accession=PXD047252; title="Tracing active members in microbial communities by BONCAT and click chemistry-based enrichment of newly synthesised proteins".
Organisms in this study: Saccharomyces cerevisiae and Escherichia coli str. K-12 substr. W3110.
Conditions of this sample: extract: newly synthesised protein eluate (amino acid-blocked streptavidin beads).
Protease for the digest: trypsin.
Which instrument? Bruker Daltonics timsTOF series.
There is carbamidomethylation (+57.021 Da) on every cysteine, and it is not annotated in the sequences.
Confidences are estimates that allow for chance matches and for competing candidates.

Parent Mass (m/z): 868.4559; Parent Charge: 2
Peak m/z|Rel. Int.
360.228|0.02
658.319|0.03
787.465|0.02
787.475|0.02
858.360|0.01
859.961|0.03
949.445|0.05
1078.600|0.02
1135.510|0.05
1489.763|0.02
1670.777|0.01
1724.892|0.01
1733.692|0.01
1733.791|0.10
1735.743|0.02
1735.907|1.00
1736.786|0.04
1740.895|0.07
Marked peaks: prec (1735.907), y11 (1135.510), y9 (949.445), y6 (658.319), b7 (787.475), y14 (1489.763), b3 (360.228), b10 (1078.600)
ID: FVLLKGEPGHPDAEAR
Reliability: highly likely
PTMs: none | Molecular formula: C78H122N22O23 | Calculated mass: 1734.9053 Da | Cleavages seen: 5 of 15 | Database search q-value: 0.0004 | Organism: Escherichia coli | Precursor neutral mass: 1734.897 Da | Specificity: one end was not made by the enzyme | Residues whose order the peaks leave open: F1-V2, L4-K5, G6-E7, P8-H10, P11-R16